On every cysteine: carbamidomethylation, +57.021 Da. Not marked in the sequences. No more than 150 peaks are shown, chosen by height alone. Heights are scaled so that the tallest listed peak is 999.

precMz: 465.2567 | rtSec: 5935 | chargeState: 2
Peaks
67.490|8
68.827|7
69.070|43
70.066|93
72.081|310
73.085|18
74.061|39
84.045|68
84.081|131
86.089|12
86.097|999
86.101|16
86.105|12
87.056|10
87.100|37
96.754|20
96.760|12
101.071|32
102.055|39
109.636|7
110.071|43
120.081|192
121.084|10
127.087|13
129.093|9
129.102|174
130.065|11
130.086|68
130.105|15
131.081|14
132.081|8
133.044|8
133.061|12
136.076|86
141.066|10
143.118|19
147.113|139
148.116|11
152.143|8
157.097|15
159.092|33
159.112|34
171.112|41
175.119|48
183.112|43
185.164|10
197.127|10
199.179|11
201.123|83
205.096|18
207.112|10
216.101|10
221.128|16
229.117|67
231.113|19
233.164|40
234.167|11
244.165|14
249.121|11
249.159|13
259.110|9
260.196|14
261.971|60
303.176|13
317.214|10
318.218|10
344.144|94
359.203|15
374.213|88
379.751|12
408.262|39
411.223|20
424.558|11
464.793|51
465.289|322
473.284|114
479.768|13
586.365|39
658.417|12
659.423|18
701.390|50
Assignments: 72.081 -> immonium V, 73.085 -> immonium V isotope, 86.097 -> immonium L/I, 143.118 -> VA-CO internal, 171.112 -> VA internal, 201.123 -> a2, 229.117 -> b2, 303.176 -> y3, 344.144 -> b3, 374.213 -> y4, 473.284 -> y5, 586.365 -> y6, 701.390 -> y7
Potential peptides:
* IDDLVAARG: 99%
Calculated monoisotopic mass: 928.4978 Da
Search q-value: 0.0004
From protein: T-complex protein 1 subunit delta (TRIADDRAFT_63418, B3SAB2)
Protein positions: 525-533
Neutral mass: 928.499 Da
Residues whose order the peaks leave open: I1-D2, A7-G9

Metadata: Taxon: Trichoplax sp. H2. Conditions of this sample: material: whole animals. The protein sample was treated with trypsin for digestion. Setup: Q Exactive, HCD.